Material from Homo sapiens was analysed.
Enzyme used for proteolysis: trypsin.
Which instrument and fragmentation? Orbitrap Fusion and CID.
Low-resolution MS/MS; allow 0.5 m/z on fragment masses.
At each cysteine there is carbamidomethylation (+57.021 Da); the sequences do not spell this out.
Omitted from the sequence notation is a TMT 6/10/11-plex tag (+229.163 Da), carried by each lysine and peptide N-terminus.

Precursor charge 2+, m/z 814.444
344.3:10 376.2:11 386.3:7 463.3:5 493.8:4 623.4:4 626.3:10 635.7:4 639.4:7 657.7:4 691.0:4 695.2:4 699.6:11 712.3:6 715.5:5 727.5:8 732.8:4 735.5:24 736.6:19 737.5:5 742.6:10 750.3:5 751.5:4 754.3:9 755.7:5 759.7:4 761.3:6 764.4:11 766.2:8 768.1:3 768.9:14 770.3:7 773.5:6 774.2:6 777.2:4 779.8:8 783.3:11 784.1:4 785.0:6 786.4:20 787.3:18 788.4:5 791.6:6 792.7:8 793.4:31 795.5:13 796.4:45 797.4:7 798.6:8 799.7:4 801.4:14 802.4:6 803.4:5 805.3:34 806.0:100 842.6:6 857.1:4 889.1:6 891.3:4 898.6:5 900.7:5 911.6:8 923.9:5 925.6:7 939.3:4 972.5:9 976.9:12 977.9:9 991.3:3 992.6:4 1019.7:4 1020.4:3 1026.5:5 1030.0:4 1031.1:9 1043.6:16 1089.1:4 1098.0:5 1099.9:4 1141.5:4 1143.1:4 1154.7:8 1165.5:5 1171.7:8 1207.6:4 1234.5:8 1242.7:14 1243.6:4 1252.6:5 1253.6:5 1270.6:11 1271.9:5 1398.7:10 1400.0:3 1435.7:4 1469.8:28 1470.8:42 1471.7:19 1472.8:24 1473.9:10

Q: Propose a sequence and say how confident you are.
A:
- RAQAWCYSK 99%

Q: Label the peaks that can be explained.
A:
- y(1), 376.2
- y(2), 463.3
- y(3), 626.3
- y(4), 786.4
- y(5), 972.5
- y(6), 1043.6
- y(7), 1171.7
- y(8), 1242.7
- b(1), 386.3
- b(5), 842.6
- b(7), 1165.5
- b(8), 1252.6
- y(6)-NH3, 1026.5
- b(4)-NH3, 639.4
- parent-H2O 2+, 805.3
- y(8) isotope, 1243.6

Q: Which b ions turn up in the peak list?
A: b1, b5, b7 and b8.

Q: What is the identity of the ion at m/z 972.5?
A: Ion: y(5). m/z: 972.5. Corresponds to the last 5 residues (WCYSK), charge 1+.

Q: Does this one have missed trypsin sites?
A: 1 (after R1).

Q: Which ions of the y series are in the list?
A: y1, y2, y3, y4, y5, y6, y7 and y8.